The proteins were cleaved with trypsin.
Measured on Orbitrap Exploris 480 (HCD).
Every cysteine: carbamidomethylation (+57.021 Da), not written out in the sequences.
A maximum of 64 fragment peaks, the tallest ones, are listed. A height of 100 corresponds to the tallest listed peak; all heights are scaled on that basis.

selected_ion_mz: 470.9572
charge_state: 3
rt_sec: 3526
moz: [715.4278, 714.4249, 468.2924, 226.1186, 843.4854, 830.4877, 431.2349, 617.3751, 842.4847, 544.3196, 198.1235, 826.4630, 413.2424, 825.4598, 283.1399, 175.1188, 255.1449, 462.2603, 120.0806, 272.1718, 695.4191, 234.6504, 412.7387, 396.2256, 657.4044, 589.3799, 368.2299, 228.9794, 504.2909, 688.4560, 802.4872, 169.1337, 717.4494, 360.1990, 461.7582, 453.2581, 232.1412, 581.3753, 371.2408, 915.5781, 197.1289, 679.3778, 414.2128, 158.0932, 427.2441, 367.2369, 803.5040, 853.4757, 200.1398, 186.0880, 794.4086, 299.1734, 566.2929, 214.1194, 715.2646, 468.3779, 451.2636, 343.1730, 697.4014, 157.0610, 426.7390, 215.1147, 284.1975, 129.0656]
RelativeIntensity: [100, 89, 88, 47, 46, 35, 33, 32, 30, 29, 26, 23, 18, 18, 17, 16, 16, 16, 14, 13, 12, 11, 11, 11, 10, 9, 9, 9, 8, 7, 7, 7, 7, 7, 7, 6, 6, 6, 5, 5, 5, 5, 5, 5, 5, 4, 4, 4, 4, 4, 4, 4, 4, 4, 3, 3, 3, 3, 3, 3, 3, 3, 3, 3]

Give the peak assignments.
  120.08 imm. F
  158.09 y1-NH3
  175.12 y1
  234.65 y4++
  255.14 y2-NH3
  272.17 y2
  371.24 y3
  451.26 y4-NH3
  468.29 y4
  504.29 b4
  581.38 y5
  589.38 a5
  617.38 b5
  695.42 y6
  802.49 a7
  830.49 b7

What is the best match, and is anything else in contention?
RLFSLVNIPVPR
Match confidence: near certain, 99%
Runners-up: none close

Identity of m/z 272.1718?
m/z 272.1718 is y2: the last 2 residues (PR), charge 1+.

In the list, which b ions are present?
b4, b5 and b7.

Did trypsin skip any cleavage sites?
Count: 1. Location: after R1.

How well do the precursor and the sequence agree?
We calculate m/z 470.9575, so the error is -0.7 ppm.